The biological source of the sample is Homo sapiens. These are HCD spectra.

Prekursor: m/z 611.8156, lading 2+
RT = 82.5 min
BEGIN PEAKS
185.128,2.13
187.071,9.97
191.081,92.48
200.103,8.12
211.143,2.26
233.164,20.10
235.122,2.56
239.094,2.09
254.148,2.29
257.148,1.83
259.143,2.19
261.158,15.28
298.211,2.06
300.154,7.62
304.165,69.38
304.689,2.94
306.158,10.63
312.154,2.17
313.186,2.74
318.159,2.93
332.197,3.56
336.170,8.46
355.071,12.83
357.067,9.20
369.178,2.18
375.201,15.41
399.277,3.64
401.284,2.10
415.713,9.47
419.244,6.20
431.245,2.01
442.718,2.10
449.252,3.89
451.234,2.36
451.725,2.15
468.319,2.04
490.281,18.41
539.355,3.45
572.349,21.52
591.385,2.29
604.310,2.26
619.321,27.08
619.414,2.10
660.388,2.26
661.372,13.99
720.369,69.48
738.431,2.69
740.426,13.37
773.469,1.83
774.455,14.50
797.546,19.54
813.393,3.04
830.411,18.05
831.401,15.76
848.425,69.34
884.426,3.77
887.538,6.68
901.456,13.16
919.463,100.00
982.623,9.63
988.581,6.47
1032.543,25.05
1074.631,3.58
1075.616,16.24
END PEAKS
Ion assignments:
306.158	y2
419.244	y3
490.281	y4
619.321	y5
720.369	y6
848.425	y7
919.463	y8
1032.543	y9
191.081	b1
304.165	b2
375.201	b3
604.310	b5
830.411	y7-H2O
831.401	y7-NH3
415.713	y7-H2O++
901.456	y8-H2O
451.234	y8-H2O++
451.725	y8-NH3++
185.128	internal LA
200.103	internal AQ
313.186	internal LAQ
Sequence: [Carbamyl]-FLAQTEALMR (prob. 99%)
Modifications: carbamylation on the N-terminus | Molecular formula: C53H87N15O16S | Precursor error: -0.8 ppm | Bonds covered: 8 of 9 | Protein: Glucose-6-phosphate isomerase (GPI, P06744) | Position in protein: 429-438 | Neutral mass: 1221.617 Da | Order not fixed by the main ion series: M9-R10